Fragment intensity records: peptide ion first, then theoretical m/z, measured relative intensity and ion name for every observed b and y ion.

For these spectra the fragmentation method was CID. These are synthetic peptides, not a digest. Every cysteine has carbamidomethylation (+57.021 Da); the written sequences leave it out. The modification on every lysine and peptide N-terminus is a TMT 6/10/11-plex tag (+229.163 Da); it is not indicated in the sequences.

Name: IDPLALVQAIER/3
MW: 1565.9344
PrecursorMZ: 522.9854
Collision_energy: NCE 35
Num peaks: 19
175.119 15 y1
304.162 39 y2
308.674 15 y5++
343.254 2 b1
358.208 25 y6++
414.751 31 y7++
417.246 56 y3
450.269 20 y8++
458.281 2 b2
488.283 58 y4
555.334 8 b3
616.341 100 y5
668.418 15 b4
715.410 32 y6
739.455 41 b5
828.494 10 y7
852.539 44 b6
899.531 3 y8
951.608 12 b7

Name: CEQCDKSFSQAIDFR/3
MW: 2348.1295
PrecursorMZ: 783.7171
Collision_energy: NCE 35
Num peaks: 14
322.187 19 y2
519.243 2 b2
640.312 2 b6++
683.828 2 b7++
714.396 13 y10++
757.363 2 b8++
864.908 3 b10++
900.426 8 b11++
915.954 2 y13++
922.360 11 b5
956.969 5 b12++
980.475 1 y14++
1014.482 100 b13++
1088.016 2 b14++

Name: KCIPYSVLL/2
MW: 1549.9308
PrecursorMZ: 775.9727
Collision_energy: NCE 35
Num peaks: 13
431.286 2 y4
479.301 1 b4++
560.833 15 b5++
587.428 2 b1
604.349 40 b6++
653.883 100 b7++
691.403 5 y6
710.425 100 b8++
747.459 3 b2
860.543 15 b3
1120.659 2 b5
1207.691 2 b6
1306.759 2 b7

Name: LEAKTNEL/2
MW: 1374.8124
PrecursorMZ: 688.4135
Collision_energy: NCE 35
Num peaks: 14
343.254 22 b1
450.800 30 b4++
472.297 43 b2
501.323 17 b5++
517.290 1 y7++
543.334 11 b3
558.345 44 b6++
622.866 100 b7++
833.493 16 y5
900.592 5 b4
904.530 46 y6
1001.640 1 b5
1033.573 40 y7
1115.682 1 b6